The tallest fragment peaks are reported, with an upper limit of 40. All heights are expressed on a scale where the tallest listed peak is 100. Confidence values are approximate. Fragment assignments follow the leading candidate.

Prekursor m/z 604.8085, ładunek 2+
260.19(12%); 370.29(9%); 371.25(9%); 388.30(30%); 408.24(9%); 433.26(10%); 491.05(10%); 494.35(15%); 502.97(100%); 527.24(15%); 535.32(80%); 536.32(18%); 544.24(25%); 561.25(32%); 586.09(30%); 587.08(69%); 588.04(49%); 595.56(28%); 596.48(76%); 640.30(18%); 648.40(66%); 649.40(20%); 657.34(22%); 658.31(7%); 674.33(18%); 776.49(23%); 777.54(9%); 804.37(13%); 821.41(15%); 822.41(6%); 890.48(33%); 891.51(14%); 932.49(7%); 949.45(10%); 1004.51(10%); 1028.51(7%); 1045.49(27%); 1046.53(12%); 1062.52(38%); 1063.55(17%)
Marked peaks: y2 260.19, y3 388.30, y4 535.32, y5 648.40, y6 776.49, y7 890.48, y8 1004.51, y8(2+) 502.97, b4 433.26, b5 561.25, b6 674.33, b7 821.41, b8 949.45, b9 1062.52, y3-18 370.29, y3-17 371.25, b5-17 544.24, b6-17 657.34, b7-17 804.37, b8-17 932.49, b9-17 1045.49, y4+i 536.32, y5+i 649.40, b6-17+i 658.31, y6+i 777.54, b7+i 822.41, y7+i 891.51, b9-17+i 1046.53, b9+i 1063.55
Top candidate: GFNNQIM[+15.9949]QLK
Assignment confidence: confident
Modified residues: oxidation on M7 | Chemical formula: C52H85N15O16S | Error: +0.4 ppm | Share of listed intensity explained: 68% | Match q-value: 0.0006 | Species: Saccharomyces cerevisiae | Neutral mass: 1207.602 Da | Stretches of unproven order: G1-F2

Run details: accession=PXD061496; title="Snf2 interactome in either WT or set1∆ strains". This one is from Saccharomyces cerevisiae. The sample: material: Snf2-GFP affinity purification; extract: GFP nanobody pull-down, in-gel trypsin digest. Protease for the digest: trypsin. Mass spectrometer used: Orbitrap Fusion. Fragment tolerance: 0.5 m/z.